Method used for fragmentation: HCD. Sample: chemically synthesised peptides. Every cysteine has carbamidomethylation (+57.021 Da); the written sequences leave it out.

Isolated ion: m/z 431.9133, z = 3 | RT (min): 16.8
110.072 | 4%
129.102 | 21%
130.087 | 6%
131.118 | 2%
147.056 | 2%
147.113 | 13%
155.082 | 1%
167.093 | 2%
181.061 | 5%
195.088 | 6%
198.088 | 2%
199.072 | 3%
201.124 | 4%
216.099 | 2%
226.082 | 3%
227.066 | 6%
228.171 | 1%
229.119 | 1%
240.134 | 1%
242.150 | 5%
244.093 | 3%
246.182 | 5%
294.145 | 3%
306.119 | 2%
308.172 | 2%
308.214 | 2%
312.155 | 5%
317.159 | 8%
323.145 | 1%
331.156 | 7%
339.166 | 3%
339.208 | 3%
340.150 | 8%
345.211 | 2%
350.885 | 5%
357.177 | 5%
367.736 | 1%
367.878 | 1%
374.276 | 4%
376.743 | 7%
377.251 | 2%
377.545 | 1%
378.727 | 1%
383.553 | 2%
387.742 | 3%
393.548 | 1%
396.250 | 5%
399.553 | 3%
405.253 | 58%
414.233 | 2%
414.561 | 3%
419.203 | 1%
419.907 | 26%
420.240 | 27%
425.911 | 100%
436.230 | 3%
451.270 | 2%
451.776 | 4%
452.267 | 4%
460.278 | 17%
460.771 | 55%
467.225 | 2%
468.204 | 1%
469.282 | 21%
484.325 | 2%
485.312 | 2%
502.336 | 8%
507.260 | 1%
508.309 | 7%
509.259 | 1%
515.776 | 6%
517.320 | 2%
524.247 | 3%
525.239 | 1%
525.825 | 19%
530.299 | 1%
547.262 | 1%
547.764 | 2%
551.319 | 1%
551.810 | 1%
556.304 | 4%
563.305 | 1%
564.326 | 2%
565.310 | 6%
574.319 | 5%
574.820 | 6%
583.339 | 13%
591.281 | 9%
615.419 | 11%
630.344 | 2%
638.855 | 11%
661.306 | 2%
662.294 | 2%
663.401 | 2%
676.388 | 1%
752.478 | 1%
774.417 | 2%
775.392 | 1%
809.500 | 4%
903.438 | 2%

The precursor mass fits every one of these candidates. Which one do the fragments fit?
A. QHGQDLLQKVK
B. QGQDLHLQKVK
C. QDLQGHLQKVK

Option C.

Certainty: 99%
Annotation: 147.113 [y1 +K], 246.182 [y2 +V], 374.276 [y3 +K], 502.336 [y4 +Q], 615.419 [y5 +L], 308.214 [y5++], 752.478 [y6 +H], 376.743 [y6++], 809.500 [y7 +G], 405.253 [y7++], 469.282 [y8++ +Q], 525.825 [y9++ +L], 350.885 [y9+++], 583.339 [y10++ +D], 244.093 [b2 +QD], 357.177 [b3 +L], 574.319 [b10++], 129.102 [y1-H2O], 130.087 [y1-NH3], 228.171 [y2-H2O], 484.325 [y4-H2O], 485.312 [y4-NH3], 460.771 [y8-NH3++], 574.820 [y10-NH3++], 226.082 [b2-H2O], 227.066 [b2-NH3], 339.166 [b3-H2O], 340.150 [b3-NH3], 467.225 [b4-H2O], 524.247 [b5-H2O], 661.306 [b6-H2O], 662.294 [b6-NH3], 331.156 [b6-H2O++], 903.438 [b8-NH3], 515.776 [b9-H2O++], 565.310 [b10-H2O++], 216.099 [a2], 425.911 [p-H2O+++], 167.093 [internal GH-CO], 195.088 [internal GH], 201.124 [internal DL-CO], 229.119 [internal DL], 242.150 [internal LQ], 308.172 [internal GHL], 323.145 [internal QGH], 436.230 [internal LQGH], 110.072 [imm. H]